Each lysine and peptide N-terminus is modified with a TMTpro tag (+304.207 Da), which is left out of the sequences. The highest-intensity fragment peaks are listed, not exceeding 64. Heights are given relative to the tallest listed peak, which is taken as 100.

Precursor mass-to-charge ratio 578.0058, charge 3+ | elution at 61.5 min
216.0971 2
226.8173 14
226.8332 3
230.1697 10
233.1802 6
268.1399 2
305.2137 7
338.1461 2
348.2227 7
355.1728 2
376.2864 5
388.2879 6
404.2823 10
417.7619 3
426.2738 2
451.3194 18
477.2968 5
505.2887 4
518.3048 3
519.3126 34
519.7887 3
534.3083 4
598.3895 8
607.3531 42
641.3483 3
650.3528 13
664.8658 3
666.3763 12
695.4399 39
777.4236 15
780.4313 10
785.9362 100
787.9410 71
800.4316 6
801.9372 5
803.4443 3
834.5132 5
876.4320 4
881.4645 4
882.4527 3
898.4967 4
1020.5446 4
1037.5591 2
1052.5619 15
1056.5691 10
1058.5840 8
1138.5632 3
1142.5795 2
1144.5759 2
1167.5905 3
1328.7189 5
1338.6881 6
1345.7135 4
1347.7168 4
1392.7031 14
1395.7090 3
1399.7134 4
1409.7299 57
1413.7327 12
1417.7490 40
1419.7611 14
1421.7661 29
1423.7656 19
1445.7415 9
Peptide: VDFSQRPFK (99%)
Mods: only the fixed ones | Calculated mass: 1730.9965 Da | Precursor error: -0.5 ppm | Cleavages seen: 7 of 8 | Protein: Thioredoxin reductase (trxB, Q6MQT7)
Identified fragments:
- 305.21: intact tag
- 348.22: y3++
- 376.29: a1+
- 404.28: b1+
- 417.76: y4-NH3++
- 426.27: y4++
- 451.32: y1+
- 519.31: b2+
- 598.39: y2+
- 607.35: y7++
- 641.35: b8++
- 664.87: y8++
- 666.38: b3+
- 695.44: y3+
- 834.51: y4-NH3+
- 881.46: b5+
- 1020.54: b6-NH3+
- 1037.56: b6+
- 1328.72: y8+

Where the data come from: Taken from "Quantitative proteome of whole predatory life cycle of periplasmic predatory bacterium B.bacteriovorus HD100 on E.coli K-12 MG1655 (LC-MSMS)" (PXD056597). Species sampled: Bdellovibrio bacteriovorus HD100. The peptides come from proteins digested with trypsin. The instrument used was Orbitrap Fusion Lumos.